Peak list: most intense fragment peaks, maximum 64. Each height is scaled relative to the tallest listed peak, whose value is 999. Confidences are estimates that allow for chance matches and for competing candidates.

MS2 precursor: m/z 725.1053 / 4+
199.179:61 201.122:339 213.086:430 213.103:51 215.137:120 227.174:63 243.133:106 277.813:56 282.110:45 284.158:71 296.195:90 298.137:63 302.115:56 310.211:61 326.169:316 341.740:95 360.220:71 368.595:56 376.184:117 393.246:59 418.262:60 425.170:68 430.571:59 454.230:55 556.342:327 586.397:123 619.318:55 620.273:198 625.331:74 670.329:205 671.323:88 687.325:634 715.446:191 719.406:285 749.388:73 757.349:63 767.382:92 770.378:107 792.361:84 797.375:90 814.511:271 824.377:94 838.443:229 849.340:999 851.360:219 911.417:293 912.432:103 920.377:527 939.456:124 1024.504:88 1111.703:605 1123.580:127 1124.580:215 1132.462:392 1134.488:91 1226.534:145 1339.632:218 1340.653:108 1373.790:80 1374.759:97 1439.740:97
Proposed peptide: GRYNENDAPDLLTVIDSLSHPDDNVK (90%)
Mods: none; Explained intensity: 42%; Bond coverage: 12 of 25; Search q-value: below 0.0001; Source protein: CTNND2 (MEDL_15194, A0A8S3R0W6); Position in protein: 435-460; Residues whose order the peaks leave open: G1-E5, N6-D7, P9-D10, T13-V14, D16-S17, P21-D23, N24-K26
Assignments:
int(PDL)	326.17
y3	360.22
b7^2+	425.17
b5	620.27
y12^2+	670.33
y6	687.33
y14^2+	770.38
y7	824.38
b7	849.34
y8	911.42
b8	920.38
y9	1024.50
b10	1132.46
y11	1226.53
y12	1339.63

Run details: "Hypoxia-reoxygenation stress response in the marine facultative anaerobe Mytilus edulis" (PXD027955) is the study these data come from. The analysed material came from Mytilus edulis. Protease used: trypsin. Instrument: Q Exactive.